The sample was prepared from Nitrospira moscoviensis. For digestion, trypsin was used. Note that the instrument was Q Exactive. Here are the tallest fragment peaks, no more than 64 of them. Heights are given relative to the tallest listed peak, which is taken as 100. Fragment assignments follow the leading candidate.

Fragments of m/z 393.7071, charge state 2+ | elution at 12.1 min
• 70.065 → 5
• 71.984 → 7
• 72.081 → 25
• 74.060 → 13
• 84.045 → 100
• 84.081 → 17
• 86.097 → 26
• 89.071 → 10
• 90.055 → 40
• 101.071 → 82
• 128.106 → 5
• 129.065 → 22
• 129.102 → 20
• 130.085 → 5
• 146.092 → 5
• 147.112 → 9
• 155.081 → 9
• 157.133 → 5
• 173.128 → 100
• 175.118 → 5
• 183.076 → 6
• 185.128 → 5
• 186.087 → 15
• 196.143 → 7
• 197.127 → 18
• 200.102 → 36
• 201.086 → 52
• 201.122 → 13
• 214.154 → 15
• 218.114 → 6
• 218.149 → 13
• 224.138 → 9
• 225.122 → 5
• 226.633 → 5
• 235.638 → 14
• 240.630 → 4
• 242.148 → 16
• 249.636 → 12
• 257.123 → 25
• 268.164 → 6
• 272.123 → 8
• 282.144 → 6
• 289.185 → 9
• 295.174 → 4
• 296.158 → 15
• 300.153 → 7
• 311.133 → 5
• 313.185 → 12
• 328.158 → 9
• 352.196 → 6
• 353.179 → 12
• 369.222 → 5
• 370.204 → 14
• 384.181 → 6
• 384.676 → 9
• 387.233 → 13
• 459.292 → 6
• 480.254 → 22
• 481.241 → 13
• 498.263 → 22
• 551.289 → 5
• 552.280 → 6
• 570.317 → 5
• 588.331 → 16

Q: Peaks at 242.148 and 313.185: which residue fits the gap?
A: Gap: 71.037 | Match: alanine (A) | Residue mass: 71.037

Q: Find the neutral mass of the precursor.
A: Multiplying (m/z − 1.00728) by 2 gives a neutral mass of 785.400 Da.

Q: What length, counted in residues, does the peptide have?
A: 8 residues.

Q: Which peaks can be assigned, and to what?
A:
  84.045 Q-NH3 immonium
  86.097 L/I immonium
  90.055 y1
  101.071 a1
  200.102 y2-H2O
  201.086 y2-NH3
  214.154 a2
  218.114 y2
  224.138 b2-H2O
  225.122 b2-NH3
  242.148 b2
  257.123 internal-AGQ
  272.123 y3-NH3
  295.174 b3-H2O
  296.158 b3-NH3
  313.185 b3
  328.158 internal-QAQ
  352.196 b4-H2O
  353.179 b4-NH3
  370.204 b4
  480.254 b5-H2O
  481.241 b5-NH3
  498.263 b5
  551.289 b6-H2O
  552.280 b6-NH3

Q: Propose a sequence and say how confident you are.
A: QLAGQAQA (99%)

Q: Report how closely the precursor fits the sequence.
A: The theoretical m/z is 393.7089, which gives an error of -4.5 ppm.